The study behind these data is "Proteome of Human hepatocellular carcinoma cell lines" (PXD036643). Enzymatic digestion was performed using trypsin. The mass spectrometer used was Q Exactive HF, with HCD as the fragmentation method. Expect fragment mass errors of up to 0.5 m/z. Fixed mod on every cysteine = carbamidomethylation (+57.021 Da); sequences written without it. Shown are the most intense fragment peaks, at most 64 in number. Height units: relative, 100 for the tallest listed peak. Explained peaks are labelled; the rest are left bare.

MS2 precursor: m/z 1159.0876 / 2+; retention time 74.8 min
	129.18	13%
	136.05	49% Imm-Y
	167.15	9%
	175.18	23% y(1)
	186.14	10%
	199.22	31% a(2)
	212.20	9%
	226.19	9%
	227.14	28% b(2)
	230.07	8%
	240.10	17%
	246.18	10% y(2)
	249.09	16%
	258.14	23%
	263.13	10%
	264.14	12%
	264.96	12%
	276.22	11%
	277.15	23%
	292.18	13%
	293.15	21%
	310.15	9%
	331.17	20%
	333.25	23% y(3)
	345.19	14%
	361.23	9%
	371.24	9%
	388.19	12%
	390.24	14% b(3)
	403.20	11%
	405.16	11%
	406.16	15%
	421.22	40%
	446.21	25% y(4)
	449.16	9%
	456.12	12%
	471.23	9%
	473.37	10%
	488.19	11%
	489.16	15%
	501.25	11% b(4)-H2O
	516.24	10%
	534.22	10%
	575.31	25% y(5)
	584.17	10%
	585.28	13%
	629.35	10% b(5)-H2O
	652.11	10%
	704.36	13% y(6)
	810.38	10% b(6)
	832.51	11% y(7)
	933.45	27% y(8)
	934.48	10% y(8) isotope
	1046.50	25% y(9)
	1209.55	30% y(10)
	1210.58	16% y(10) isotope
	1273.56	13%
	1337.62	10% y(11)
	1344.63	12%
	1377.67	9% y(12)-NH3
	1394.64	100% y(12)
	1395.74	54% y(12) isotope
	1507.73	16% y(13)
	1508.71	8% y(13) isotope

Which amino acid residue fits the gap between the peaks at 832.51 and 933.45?
The gap is 100.94, which matches threonine (T), residue mass 101.05.

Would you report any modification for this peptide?
No, none to report.

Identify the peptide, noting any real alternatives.
LLYEQYIGQYLTQEELSAR
Match probability: 0.99